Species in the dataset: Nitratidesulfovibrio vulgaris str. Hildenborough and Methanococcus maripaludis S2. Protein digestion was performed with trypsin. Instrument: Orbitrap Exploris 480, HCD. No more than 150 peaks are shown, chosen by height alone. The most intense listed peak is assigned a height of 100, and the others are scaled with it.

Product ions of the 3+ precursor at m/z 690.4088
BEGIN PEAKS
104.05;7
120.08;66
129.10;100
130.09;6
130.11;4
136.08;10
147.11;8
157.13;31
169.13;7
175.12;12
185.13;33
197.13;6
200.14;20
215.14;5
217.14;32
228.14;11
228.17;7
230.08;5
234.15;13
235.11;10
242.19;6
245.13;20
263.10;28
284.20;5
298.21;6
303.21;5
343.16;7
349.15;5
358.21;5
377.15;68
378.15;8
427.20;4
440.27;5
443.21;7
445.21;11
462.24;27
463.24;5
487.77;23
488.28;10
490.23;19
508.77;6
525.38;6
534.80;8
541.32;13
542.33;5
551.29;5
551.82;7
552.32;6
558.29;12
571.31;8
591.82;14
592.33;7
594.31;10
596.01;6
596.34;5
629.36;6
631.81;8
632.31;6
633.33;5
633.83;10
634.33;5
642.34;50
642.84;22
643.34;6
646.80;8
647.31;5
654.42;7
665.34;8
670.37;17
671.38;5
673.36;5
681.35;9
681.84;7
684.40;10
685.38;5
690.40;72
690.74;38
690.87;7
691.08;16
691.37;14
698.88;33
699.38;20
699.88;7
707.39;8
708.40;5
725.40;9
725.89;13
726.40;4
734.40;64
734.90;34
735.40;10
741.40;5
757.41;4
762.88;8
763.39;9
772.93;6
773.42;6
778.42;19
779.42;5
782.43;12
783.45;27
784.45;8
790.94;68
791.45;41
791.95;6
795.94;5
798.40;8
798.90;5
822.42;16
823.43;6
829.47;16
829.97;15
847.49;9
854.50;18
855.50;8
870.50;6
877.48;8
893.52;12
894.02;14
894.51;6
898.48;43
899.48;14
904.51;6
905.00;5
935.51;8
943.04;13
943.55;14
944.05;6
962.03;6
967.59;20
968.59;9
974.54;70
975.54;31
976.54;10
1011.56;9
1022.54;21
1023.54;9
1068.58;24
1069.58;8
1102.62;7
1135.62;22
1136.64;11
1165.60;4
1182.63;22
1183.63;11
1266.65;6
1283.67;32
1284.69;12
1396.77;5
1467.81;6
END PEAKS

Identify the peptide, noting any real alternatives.
AIVKLEAEIKPVLNSMVSK - confident, 99%

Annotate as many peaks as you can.
147.11 -> y1+; 234.15 -> y2+; 551.29 -> y5+; 665.34 -> y6+; 778.42 -> y7+; 877.48 -> y8+; 974.54 -> y9+; 487.77 -> y9++; 551.82 -> y10++; 772.93 -> y14++; 829.47 -> y15++; 893.52 -> y16++; 596.01 -> y16+++; 943.04 -> y17++; 185.13 -> b2+; 284.20 -> b3+; 525.38 -> b5+; 654.42 -> b6+; 854.50 -> b8+; 967.59 -> b9+; 129.10 -> y1-H2O+; 130.09 -> y1-NH3+; 157.13 -> a2+; 443.21 -> int(LEAE); 104.05 -> imm M; 130.11 -> y1-H2O+ isotope; 488.28 -> y9++ isotope; 773.42 -> y14++ isotope; 779.42 -> y7+ isotope; 829.97 -> y15++ isotope; 855.50 -> b8+ isotope; 894.02 -> y16++ isotope; 943.55 -> y17++ isotope; 968.59 -> b9+ isotope; 975.54 -> y9+ isotope; 976.54 -> y9+ 2nd isotope
Probable co-eluting peptide: FDNIIAITNGIDLETHKR (3+, m/z 690.71): 175.12 -> y1+; 263.10 -> b2+; 303.21 -> y2+; 377.15 -> b3+; 440.27 -> y3+; 490.23 -> b4+; 541.32 -> y4+; 670.37 -> y5+; 783.45 -> y6+; 898.48 -> y7+; 1011.56 -> y8+; 1068.58 -> y9+; 1182.63 -> y10+; 1283.67 -> y11+